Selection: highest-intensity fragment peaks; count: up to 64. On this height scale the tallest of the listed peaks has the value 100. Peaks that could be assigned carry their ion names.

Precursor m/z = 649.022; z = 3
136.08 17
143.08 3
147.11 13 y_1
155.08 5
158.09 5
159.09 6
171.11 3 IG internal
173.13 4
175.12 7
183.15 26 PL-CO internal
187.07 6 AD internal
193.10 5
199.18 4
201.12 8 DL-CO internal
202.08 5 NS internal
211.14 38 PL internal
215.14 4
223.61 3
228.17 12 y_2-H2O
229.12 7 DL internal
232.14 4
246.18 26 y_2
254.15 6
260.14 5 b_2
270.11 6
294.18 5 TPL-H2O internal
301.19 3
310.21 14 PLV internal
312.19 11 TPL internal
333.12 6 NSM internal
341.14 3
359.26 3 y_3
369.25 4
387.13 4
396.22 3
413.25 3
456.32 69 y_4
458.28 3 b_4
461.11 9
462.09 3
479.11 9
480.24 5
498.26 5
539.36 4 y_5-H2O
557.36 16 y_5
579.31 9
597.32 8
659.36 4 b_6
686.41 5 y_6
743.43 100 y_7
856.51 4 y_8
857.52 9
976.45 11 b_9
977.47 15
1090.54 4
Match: MKVVNSMADLIGETPLVK
Match confidence: 0.99
Lower-ranked matches: none found
Mods: none
Formula: C85H149N21O26S2
Calculated monoisotopic mass: 1944.0424 Da
Matched intensity: 70%
Backbone bonds with an ion: 12 of 17
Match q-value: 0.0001
Protein: Cysteine synthase (cysK, A0A0B6AAH9)
Residues: 1-18
Species: Priestia megaterium
Residues the ladder does not order: M1-K2, N5-S6, M7-D9

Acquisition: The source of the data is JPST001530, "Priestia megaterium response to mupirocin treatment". The sample under study is from Priestia megaterium NBRC 15308 = ATCC 14581. Experimental condition: strain: NBRC 15308 (ATCC 14581). enzyme=trypsin. Instrument | Q Exactive.